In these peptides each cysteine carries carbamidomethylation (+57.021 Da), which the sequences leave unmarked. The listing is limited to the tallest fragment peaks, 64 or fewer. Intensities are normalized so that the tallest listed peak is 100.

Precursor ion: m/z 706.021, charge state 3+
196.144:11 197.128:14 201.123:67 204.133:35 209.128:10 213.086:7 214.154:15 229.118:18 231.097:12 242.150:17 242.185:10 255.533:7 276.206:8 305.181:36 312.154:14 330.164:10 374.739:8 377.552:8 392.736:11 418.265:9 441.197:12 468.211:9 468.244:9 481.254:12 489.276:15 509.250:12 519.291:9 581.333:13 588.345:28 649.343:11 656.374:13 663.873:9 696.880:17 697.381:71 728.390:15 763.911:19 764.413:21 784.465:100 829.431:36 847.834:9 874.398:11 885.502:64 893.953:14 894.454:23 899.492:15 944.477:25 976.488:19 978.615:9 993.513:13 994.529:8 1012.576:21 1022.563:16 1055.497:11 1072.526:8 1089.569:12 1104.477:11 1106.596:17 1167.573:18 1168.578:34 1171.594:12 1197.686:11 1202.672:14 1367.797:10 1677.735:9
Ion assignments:
ion	m/z
int. PV	197.13
a2	201.12
int. DP	213.09
b2	229.12
int. TE	231.10
int. KL	242.19
b3-H2O	312.15
b3	330.16
y7^2	392.74
b4-H2O	441.20
y4	489.28
y5	588.35
y12^2	663.87
y13^2	728.39
y14^2	763.91
y14^2 iso1	764.41
y7	784.47
y15^2	829.43
y16^2	893.95
y16^2 iso1	894.45
y8	899.49
y17^2	944.48
y9	1012.58
b10	1104.48
y11	1197.69
Sequences that fit:
1) DLTEMAEEGKLDPVVGREK: high
Molecular formula: C89H150N24O33S | Theoretical neutral mass: 2115.0518 Da | Matched intensity: 46% | Taxon: Flavobacterium johnsoniae

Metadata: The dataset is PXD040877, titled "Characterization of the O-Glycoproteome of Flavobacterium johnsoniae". Origin (species): Flavobacterium johnsoniae UW101. Experimental condition: strain: UW101; extract: SDS-PAGE gel bands, trypsin digest. The peptides come from proteins digested with trypsin. The experiment used Orbitrap Fusion Lumos as its mass spectrometer.